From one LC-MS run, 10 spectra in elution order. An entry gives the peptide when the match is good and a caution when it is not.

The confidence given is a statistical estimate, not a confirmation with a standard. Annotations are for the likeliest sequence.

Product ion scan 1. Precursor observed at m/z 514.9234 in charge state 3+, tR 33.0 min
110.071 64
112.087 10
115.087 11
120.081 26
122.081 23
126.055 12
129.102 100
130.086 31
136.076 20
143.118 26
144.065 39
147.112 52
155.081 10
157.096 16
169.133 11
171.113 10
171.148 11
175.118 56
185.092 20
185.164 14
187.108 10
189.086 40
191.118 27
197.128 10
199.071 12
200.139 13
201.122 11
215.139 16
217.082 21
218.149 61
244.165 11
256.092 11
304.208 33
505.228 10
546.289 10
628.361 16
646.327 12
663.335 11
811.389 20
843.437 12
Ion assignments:
  147.11 y1+ +K
  218.15 y2+ +A
  663.34 y12++
  217.08 b2+ +DT
  129.10 y1-H2O+
  130.09 y1-NH3+
  200.14 y2-H2O+
  201.12 y2-NH3+
  199.07 b2-H2O+
  256.09 b3-H2O+
  189.09 a2+
  110.07 immonium H
Candidate sequences:
- DTGIHEKDEALDAK picked at isotope +1 | about even, 60%

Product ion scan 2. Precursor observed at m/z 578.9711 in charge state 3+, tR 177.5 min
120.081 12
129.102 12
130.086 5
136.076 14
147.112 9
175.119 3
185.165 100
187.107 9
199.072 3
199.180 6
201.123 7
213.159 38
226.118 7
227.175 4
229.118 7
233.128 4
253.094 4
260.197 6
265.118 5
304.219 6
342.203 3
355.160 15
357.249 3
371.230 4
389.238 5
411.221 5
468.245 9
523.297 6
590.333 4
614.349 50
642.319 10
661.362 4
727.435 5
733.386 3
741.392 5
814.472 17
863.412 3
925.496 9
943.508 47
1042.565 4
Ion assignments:
  147.11 y1+ +K
  260.20 y2+ +I
  357.25 y3+ +P
  733.39 y7+
  642.32 b6+
  741.39 b7+ +V
  129.10 y1-H2O+
  130.09 y1-NH3+
  136.08 immonium Y
Candidate sequences:
- RPTASEVPYTSGMPIK picked at isotope +1 | highly likely, 85%
Elemental formula: C76H124N20O24S
Calculated monoisotopic mass: 1732.8818 Da

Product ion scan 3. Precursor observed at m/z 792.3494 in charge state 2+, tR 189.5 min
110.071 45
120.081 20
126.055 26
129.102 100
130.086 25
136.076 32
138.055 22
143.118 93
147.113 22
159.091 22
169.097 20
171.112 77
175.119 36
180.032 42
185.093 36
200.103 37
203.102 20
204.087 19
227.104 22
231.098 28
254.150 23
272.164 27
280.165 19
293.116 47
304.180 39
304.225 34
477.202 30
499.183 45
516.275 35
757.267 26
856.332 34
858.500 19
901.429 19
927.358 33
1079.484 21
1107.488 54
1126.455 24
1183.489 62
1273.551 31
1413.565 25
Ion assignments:
  180.03 y1+ +C[+58.0055]
  293.12 y2+ +I
  477.20 y4+ +PS
  757.27 y6+ +EE[+21.9819]
  856.33 y7+ +V
  1126.46 y10+ +AQA
  1183.49 y11+ +G
  1413.57 y13+ +TE
  171.11 b2+ +AV
  272.16 b3+ +T
  1107.49 b11+
  254.15 b3-H2O+
  1273.55 b13-H2O+
  143.12 a2+
  185.09 int(PS)
  200.10 int(AQ)
  203.10 int(TE-CO)
  231.10 int(TE)
Candidate sequences:
- AVTEGAQAVEEPSIC[+58.0055] with a sodium ion in place of a proton (+21.982 Da) (unlocalised) | highly likely, 90%

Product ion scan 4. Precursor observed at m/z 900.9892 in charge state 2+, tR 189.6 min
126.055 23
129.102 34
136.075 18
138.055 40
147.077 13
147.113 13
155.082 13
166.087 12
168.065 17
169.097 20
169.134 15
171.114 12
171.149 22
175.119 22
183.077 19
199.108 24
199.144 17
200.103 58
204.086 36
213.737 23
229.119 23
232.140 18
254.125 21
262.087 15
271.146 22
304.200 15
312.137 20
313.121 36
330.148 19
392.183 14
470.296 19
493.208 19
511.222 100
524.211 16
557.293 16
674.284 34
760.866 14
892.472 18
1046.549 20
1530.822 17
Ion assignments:
  147.08 y1+ +Q
  470.30 y4+ +PLL
  892.47 prec-NH3++
Candidate sequences:
- VWTNITHDHVKPLLQ | less likely, 35%

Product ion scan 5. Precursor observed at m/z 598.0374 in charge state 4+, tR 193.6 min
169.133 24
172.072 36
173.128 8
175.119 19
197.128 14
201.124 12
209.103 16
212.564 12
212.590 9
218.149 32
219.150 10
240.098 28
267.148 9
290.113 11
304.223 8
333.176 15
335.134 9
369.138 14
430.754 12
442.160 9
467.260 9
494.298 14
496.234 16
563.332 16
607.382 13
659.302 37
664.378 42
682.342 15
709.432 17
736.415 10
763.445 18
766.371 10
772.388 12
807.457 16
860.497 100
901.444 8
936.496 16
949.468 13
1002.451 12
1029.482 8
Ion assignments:
  218.15 y2+ +AK
  333.18 y3+ +D
  496.23 y4+ +Y
  659.30 y5+ +Y
  772.39 y6+ +L
  209.10 b2+ +AH
  1002.45 b8+
  201.12 y2-NH3+
  442.16 int(YYD)
Candidate sequences:
- AHHWQDNIKEEDILYYDAK picked at isotope +1 | highly likely, 90%
Elemental formula: C108H154N28O34
Calculated monoisotopic mass: 2387.1182 Da

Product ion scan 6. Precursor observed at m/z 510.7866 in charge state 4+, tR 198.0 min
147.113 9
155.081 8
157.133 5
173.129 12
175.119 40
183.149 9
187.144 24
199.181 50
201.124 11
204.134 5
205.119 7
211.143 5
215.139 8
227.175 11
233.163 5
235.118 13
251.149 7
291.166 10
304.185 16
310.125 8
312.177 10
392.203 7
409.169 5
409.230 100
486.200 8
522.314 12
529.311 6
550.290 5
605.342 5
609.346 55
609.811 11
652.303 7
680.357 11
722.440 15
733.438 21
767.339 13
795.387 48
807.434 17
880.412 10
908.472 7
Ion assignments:
  175.12 y1+ +R
  312.18 y2+ +H
  409.23 y3+ +P
  205.12 y3++
  522.31 y4+ +L
  609.35 y5+ +S
  733.44 b7+
  529.31 b11++
  392.20 y3-NH3+
  807.43 b16-NH3++
  155.08 int(PG)
  173.13 int(SL-CO)
  183.15 int(PI-CO)
  201.12 int(SL)
  211.14 int(PI)
  235.12 int(HP)
  251.15 int(LH)
  486.20 int(PGLGC[+58.0055])
  605.34 int(PIGSLH)
Candidate sequences:
- KPIGSLHPGLGC[+58.0055]VLSLPHR picked at isotope +1 | almost certain, 99%
Elemental formula: C91H151N27O24S
Calculated monoisotopic mass: 2038.1146 Da

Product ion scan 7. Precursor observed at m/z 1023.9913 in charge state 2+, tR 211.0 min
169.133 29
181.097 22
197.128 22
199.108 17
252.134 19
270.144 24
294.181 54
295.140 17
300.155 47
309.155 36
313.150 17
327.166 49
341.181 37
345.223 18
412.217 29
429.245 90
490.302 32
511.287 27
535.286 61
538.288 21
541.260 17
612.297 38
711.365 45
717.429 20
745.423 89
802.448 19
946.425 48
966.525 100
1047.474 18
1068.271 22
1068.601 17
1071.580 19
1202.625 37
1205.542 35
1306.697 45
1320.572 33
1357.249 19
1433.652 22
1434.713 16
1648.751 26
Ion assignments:
  345.22 y3+ +IGR
  946.43 y8+
  1047.47 y9+ +T
  1205.54 y11+ +GT
  1320.57 y12+ +D
  1433.65 y13+ +L
  1648.75 y15+ +SQ
  300.16 b3+ +N[+0.9840]AL
Candidate sequences:
- N[+0.9840]ALVSQLDGTTPVC[+58.0055]EDIGR | highly likely, 85%
Elemental formula: C84H139N23O34S
Calculated monoisotopic mass: 2045.9575 Da

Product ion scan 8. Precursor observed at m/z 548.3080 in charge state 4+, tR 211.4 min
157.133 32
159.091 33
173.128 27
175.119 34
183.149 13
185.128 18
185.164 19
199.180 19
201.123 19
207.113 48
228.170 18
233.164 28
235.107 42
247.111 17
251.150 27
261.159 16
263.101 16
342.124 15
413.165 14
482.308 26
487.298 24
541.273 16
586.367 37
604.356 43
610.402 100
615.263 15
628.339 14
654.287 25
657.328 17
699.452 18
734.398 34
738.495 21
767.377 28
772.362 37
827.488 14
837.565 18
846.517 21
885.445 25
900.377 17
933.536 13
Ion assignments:
  175.12 y1+ +R
  487.30 y4+ +QAL
  586.37 y5+ +V
  699.45 y6+ +I
  235.11 b2+ +SF
  207.11 a2+
Candidate sequences:
- SFPPDAILFYIPQIVQALR picked at isotope +2 | about even, 50%
- SFPPDAILFYIPQ[+0.9840]IVQALR picked at isotope +1 | less likely, 25%
Deamidation and a 13C precursor both add about 1 Da.

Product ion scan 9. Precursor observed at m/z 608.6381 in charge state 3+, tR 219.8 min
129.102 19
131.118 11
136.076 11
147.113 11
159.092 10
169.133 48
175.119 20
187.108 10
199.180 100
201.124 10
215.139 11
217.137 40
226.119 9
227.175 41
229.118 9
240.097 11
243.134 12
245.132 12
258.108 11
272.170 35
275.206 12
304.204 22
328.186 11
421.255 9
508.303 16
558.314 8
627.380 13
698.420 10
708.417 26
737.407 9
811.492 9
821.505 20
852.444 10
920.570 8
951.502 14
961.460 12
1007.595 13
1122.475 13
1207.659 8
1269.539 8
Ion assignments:
  175.12 y1+ +R
  421.26 y3+ +FV
  558.31 y4+ +H
  961.46 y8+
  1122.48 y9+ +C[+58.0055]
  1269.54 y10+ +F
  227.18 b2+ +LI
  199.18 a2+
  328.19 int(LDV)
Candidate sequences:
- LILDVFC[+58.0055]GSQMHFVR picked at isotope +1 | almost certain, 99%
Elemental formula: C82H127N21O22S2
Calculated monoisotopic mass: 1821.8906 Da

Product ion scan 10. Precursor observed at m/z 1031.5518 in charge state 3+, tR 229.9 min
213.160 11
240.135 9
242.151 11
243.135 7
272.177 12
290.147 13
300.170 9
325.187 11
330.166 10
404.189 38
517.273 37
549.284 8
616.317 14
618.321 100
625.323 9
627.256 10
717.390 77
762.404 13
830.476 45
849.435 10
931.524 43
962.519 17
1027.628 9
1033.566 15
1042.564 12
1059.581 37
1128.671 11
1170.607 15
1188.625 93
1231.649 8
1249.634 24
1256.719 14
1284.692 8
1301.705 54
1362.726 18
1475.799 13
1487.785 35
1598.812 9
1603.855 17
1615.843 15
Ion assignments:
  290.15 y2+ +DR
  404.19 y3+ +N
  517.27 y4+ +L
  618.32 y5+ +T
  717.39 y6+ +V
  830.48 y7+ +I
  931.52 y8+ +T
  1059.58 y9+ +Q
  1188.63 y10+ +E
  1301.71 y11+ +I
  1487.79 y12+ +W
  1615.84 y13+ +Q
  213.16 b2+ +LV
  762.40 b6+
  849.44 b7+ +S
  962.52 b8+ +L
  1033.57 b9+ +A
  1249.63 b11+ +SE
  625.32 b11++
  1362.73 b12+ +L
  1475.80 b13+ +L
  1603.86 b14+ +Q
  1042.56 y9-NH3+
  1170.61 y10-H2O+
  1284.69 y11-NH3+
  1598.81 y13-NH3+
  616.32 b11-H2O++
  242.15 int(LQ)
  243.14 int(EL)
  272.18 int(WI-CO)
  300.17 int(WI)
  330.17 int(ESL)
Candidate sequences:
- LVEKYESLASELLQWIEQTIVTLNDR picked at isotope +2 | almost certain, 99%
Elemental formula: C139H224N34O45
Calculated monoisotopic mass: 3089.6285 Da

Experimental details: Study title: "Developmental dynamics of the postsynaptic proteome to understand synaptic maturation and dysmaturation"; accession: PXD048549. The study covers Callithrix jacchus and Mus musculus. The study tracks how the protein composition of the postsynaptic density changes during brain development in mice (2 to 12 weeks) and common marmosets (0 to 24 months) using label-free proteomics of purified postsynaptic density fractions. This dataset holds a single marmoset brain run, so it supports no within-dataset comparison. Sample conditions: health: normal; time: adult; extract: postsynaptic density fraction. Enzyme: trypsin. Instrument: Q Exactive HF-X; fragmentation: HCD.